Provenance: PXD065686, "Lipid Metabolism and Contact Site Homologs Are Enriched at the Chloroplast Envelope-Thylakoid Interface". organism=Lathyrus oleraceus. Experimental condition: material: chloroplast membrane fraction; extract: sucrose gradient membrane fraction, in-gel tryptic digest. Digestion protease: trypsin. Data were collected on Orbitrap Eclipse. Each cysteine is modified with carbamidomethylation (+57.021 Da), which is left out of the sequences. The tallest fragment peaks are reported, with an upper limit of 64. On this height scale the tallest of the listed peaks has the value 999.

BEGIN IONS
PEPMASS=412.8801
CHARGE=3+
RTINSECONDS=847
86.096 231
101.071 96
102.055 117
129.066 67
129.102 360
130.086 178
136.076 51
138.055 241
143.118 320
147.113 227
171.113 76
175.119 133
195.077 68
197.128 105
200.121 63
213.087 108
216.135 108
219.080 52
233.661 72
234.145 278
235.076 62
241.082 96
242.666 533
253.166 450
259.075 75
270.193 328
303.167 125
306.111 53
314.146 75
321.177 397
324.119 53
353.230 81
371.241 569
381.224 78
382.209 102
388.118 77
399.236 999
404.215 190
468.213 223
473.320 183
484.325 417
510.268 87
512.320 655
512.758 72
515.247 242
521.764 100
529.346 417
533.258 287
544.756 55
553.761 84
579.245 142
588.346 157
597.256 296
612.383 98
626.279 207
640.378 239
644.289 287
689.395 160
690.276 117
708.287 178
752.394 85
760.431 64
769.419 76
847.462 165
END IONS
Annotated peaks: 399.236 = b3; 512.320 = b4; 371.241 = a3; 253.166 = b2-NH3; 484.325 = a4; 321.177 = y3; 129.102 = y1-H2O; 270.193 = b2; 597.256 = y5; 533.258 = y5-CH4SO; 234.145 = y2; 640.378 = b5; 86.096 = imm(L/I); 147.113 = y1; 468.213 = y4; 404.215 = y4-CH4SO; 708.287 = y6-NH3; 130.086 = y1-NH3; 579.245 = y5-H2O; 303.167 = y3-H2O; 102.055 = imm(E); 216.135 = y2-H2O; 382.209 = b3-NH3; 612.383 = a5; 101.071 = imm(Q); 752.394 = b6-NH3; 553.761 = y9-NH3 2+; 381.224 = b3-H2O; 769.419 = b6; 200.121 = b3 2+; 235.076 = int M[+15.9949]S
Top candidate: LRELQEM[+15.9949]SSK
Certainty: 99%
PTMs: oxidation on M7; Chemical formula: C50H89N15O19S; Share of listed intensity explained: 62%; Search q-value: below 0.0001; Protein: Inactive ATP-dependent zinc metalloprotease FTSHI 2 (KIW84_058165, A0A9D5APW6); Location: 872-881; Species: Pisum sativum
Likely also present: AVAM[+15.9949]SATDGLKR/3 at m/z 412.55, with 171.113 = b2; 175.119 = y1; 473.320 = y4; 588.346 = y5; 689.395 = y6; 760.431 = y7; 847.462 = y8